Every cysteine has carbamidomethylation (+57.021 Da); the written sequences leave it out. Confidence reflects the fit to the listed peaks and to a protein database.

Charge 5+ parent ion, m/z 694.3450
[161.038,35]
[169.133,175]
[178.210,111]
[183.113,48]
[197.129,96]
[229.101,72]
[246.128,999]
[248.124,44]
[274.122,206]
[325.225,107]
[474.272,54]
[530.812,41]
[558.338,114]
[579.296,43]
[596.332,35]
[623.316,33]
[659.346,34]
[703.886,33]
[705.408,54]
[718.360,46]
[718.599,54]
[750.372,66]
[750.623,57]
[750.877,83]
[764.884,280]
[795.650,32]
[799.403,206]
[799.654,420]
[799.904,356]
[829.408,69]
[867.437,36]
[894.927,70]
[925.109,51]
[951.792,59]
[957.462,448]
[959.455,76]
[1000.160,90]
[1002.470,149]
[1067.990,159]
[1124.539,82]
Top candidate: CLPVKPPENGKIMSGAMEPDREYYFGQVVR
ID confidence: 90%
Modifications: only the fixed ones | Calculated monoisotopic mass: 3466.6836 Da | Precursor mass error: +1.4 ppm | Cleavages seen: 12 of 29 | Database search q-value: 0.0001 | Neutral mass: 3466.689 Da | Order taken from the database: C1-L2, P3-V4, P7-K11, S14-A16, P19-Y24, G26-R30
Ion assignments:
169.133 → PV-CO internal
197.129 → PV internal
246.128 → a2
274.122 → b2
325.225 → PVK internal
558.338 → y5
623.316 → PPENGK internal
705.408 → y6
764.884 → y12++
829.408 → y13++
894.927 → y14++
925.109 → y24+++
957.462 → y25+++
1000.160 → y26+++
1002.470 → y17++
1067.990 → y18++
1124.539 → y19++

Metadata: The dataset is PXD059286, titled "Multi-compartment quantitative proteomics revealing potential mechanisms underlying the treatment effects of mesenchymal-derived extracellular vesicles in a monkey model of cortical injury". Species: Macaca mulatta. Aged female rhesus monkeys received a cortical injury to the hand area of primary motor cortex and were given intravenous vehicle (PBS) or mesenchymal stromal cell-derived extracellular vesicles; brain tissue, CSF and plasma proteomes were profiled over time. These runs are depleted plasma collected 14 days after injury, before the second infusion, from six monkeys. Experimental condition: material: depleted plasma; health: cortical injury of primary motor cortex; time: 14 days after injury (before second infusion). The peptides come from proteins digested with trypsin. The measurements used Orbitrap Fusion Lumos as the mass spectrometer and HCD for fragmentation.